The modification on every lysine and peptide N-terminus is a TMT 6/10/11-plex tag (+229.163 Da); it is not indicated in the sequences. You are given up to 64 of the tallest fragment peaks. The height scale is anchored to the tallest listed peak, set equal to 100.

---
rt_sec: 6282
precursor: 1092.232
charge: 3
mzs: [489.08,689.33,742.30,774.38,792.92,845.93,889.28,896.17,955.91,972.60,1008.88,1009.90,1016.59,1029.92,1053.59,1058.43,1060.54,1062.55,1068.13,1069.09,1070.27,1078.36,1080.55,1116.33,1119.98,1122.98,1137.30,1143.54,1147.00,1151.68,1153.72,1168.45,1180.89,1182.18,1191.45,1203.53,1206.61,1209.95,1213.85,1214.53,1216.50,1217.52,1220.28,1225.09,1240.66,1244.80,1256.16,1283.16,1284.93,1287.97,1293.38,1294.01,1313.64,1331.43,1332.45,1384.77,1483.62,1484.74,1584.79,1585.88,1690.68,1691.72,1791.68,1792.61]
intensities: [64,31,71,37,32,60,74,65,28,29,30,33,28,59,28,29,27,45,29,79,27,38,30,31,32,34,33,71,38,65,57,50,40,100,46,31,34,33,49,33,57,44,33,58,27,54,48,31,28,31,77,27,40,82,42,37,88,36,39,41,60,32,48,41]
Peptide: GYPNIDPETDPYVTPGSVINNLSINTVR (confidence 90%)
Modifications: only the fixed ones; Formula: C142[13C]4H229N36[15N]O48; Calculated mass: 3273.6720 Da; Bonds covered: 12 of 27; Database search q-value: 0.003; Taxon: Homo sapiens; Neutral mass: 3273.674 Da; Order not fixed by the main ion series: G1-I5, P7-E8, P11-V13, P15-S17, N20-L22, S23-I24, N25-R28
Assigned peaks: y14 (1483.62), b10 (1331.43), b22(2+) (1293.38), b6 (889.28), y10 (1143.54), y14(2+) (742.30), b14(2+) (896.17), y4 (489.08), b13 (1690.68), y19(2+) (1029.92), b9 (1216.50), b14 (1791.68), b9 M+1 (1217.52), b10 M+1 (1332.45), y15 M+1 (1585.88), b14 M+1 (1792.61), y15 (1584.79), b5 (774.38), y14 M+1 (1484.74), b19(2+) (1122.98), y15(2+) (792.92), b13 M+1 (1691.72), y6 (689.33), y20(2+) (1080.55), y18(2+) (972.60), b17(2+) (1016.59), b22-H2O(2+) or b22-NH3(2+) (1284.93)

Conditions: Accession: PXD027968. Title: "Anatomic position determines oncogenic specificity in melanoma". Biological source: Homo sapiens. The sample: strain: WM3918; material: melanoma cells; genotype: CRKL overexpression; extract: anti-V5 immunoprecipitation; multiplexed groups: V5-tagged CRKL bait (6 replicates) and untagged CRKL control (5 replicates). Digestion was done with trypsin. The peptide ions were fragmented by CID; the mass spectrometer was Orbitrap Fusion Lumos. Fragment masses are of low resolution, good to about 0.5 m/z.